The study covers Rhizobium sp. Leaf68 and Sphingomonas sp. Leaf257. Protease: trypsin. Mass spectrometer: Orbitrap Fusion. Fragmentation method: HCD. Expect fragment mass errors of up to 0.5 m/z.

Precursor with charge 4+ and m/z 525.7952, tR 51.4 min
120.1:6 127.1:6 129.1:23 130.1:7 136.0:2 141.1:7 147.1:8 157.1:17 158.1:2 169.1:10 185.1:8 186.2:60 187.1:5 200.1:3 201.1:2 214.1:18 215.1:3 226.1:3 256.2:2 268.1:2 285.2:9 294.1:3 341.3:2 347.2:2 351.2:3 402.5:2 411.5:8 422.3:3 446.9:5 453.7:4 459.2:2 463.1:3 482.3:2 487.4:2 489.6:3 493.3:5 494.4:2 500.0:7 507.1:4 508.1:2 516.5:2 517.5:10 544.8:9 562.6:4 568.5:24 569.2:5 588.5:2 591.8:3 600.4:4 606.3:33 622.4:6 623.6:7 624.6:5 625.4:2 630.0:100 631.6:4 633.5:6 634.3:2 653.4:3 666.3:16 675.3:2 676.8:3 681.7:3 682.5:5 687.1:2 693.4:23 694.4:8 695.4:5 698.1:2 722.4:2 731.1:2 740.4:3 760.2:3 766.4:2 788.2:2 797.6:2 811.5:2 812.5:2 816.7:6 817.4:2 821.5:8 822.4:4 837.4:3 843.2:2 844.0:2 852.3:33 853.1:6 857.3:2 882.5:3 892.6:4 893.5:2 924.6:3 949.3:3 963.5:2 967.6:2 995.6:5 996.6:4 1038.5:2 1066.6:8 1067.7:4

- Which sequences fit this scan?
  NVAIALRPGSASAAKAEAAGFK (prob. 0.99)

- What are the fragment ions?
  120.1 [imm. F]; 129.1 [y1-H2O]; 147.1 [y1]; 186.2 [a2]; 214.1 [b2]; 268.1 [b3-NH3]; 285.2 [b3]; 294.1 [y2]; 351.2 [y3]; 422.3 [y4]; 493.3 [y5]; 494.4 [y5 13C]; 544.8 [y17+++]; 568.5 [y18+++]; 606.3 [y19+++]; 622.4 [y6]; 630.0 [y20+++]; 633.5 [y14++]; 693.4 [y7]; 694.4 [y7 13C]; 821.5 [y8]; 822.4 [y8 13C]; 852.3 [y18++]; 963.5 [y10]

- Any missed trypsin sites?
  After K15; 1 in total.

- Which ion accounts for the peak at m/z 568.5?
  mz=568.5; ion=y18+++; description=the last 18 residues (ALRPGSASAAKAEAAGFK), charge 3+